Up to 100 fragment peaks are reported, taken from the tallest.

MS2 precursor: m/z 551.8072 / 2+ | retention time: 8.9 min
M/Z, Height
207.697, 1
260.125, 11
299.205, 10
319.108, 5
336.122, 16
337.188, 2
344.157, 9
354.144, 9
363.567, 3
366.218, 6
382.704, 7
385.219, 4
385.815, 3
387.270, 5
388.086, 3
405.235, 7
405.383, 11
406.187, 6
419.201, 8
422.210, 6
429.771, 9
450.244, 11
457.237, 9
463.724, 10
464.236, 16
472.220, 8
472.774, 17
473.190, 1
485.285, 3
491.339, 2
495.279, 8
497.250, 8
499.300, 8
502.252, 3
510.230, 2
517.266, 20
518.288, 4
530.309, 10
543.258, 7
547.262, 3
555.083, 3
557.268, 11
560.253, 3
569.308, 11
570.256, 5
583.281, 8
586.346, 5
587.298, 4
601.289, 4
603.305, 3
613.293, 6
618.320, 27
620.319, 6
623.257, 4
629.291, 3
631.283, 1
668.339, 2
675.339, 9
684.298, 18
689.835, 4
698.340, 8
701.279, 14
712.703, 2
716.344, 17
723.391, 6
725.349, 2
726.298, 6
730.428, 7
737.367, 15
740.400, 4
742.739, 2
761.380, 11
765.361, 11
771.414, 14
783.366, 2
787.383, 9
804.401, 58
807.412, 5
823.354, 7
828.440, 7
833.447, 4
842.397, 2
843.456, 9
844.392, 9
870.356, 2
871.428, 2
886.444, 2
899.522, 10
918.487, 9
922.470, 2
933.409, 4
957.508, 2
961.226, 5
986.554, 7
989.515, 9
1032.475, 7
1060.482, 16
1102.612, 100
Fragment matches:
ion	m/z
y4	517.266
y5 +T	618.320
y6 +W	804.401
y7 +K(cam)	989.515
b2 +LK(cam)	299.205
b3 +W	485.285
b4 +T	586.346
b6 +NQ	828.440
y3-H2O	385.219
y5-NH3	601.289
y6-NH3	787.383
b4-NH3	569.308
Match: LK(cam)WTNQQK (strong)
Modified residues: carbamidomethylation on K2
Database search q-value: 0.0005
Protein: Complement factor H-related protein 2 (CFHR2, P36980)
Residues: 221-228
Precursor neutral mass: 1101.600 Da
Order taken from the database: N5-Q6, Q7-K8

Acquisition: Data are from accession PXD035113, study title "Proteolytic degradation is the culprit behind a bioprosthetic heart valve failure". The sample was obtained from Homo sapiens. Digestion: trypsin. Data acquired on maXis.